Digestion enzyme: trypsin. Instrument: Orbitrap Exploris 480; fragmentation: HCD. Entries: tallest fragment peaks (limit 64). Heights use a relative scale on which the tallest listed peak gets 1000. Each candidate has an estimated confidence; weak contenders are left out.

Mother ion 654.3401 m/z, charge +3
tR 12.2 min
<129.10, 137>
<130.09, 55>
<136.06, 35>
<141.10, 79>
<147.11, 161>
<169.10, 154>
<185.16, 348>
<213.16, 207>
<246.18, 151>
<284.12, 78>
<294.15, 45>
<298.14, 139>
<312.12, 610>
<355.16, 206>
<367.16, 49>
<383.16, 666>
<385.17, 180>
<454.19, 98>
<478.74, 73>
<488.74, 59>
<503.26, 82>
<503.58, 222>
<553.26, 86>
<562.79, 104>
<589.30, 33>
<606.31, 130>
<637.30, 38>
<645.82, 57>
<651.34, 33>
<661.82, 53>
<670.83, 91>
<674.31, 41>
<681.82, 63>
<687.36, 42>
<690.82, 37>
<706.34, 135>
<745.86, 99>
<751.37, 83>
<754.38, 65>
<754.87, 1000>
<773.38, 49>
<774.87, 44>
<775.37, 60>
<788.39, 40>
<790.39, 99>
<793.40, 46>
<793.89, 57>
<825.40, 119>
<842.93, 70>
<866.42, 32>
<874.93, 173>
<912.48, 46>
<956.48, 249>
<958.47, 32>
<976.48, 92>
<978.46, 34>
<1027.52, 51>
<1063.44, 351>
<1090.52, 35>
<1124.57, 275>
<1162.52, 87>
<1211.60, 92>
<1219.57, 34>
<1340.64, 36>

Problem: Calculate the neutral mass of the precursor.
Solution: 1959.998 Da; that is (m/z − 1.00728) times 3.

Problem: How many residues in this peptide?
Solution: Its length is 18 residues.

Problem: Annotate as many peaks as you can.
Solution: 147.11 y1 +K | 294.15 y2 +M[+15.9949] | 751.37 y7 | 976.48 y9 +PQ | 488.74 y9^2 | 1090.52 y10 +N | 1219.57 y11 +E | 774.87 y14^2 +SNK | 825.40 y15^2 +T | 874.93 y16^2 +V | 213.16 b2 +VI | 129.10 y1-H2O | 130.09 y1-NH3 | 589.30 y5-H2O | 687.36 y7-CH4SO | 912.48 y9-CH4SO | 958.47 y9-H2O | 793.40 y15-CH4SO^2 | 842.93 y16-CH4SO^2 | 866.42 y16-NH3^2 | 185.16 a2 | 775.37 y14^2 isotope | 793.89 y15-CH4SO^2 isotope

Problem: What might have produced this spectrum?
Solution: VIVTSNKENPQGSAEIM[+15.9949]K
Probability: 0.99

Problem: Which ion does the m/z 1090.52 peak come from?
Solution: The ion observed at m/z 1090.52 is y10. It represents the last 10 residues (NPQGSAEIMK), charge 1+.

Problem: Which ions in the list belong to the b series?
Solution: b2.

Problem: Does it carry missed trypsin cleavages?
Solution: 1 (after K7).

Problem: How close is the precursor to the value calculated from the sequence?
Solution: Using the theoretical m/z of 654.3385, one obtains an error of +2.5 ppm.